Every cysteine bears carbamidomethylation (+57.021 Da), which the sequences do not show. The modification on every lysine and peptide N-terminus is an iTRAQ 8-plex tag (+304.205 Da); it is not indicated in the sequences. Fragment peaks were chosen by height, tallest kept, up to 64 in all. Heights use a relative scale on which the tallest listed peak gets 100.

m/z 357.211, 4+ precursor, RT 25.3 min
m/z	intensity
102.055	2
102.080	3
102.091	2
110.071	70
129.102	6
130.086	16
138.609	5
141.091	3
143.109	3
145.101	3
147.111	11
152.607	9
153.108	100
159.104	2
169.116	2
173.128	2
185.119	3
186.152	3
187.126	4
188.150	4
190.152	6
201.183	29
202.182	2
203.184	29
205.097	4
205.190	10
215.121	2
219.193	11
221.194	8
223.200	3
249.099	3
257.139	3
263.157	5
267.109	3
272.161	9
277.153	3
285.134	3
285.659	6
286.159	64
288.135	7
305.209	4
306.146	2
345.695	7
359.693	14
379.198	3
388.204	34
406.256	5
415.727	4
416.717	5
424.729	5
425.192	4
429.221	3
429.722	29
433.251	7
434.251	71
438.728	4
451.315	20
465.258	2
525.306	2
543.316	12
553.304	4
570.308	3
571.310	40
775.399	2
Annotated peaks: 102.06 immonium E | 110.07 immonium H | 205.10 int FG | 257.14 int HF-CO | 277.15 b2-H2O^2 | 285.13 int HF | 286.16 b2^2 | 305.21 intact tag | 359.69 b3^2 | 379.20 b4-H2O^2 | 388.20 b4^2 | 406.26 a1 | 429.72 b5-H2O^2 | 434.25 b1 | 438.73 b5^2 | 451.32 y1 | 543.32 a2 | 553.30 b2-H2O | 571.31 b2 | 775.40 b4
Likeliest peptide: EHFGTVK - 0.98
Mods: only the fixed ones
Calculated mass: 1424.8237 Da
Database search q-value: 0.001
Observed mass: 1424.815 Da
Order not fixed by the main ion series: none

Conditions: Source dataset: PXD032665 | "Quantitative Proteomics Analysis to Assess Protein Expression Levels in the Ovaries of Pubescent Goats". Sample organism: Capra hircus. Experimental condition: strain: Anhui white goat; material: ovary; itraq mix: prepubertal and pubertal ovaries. Proteins were proteolysed with trypsin. Instrument used: Q Exactive HF.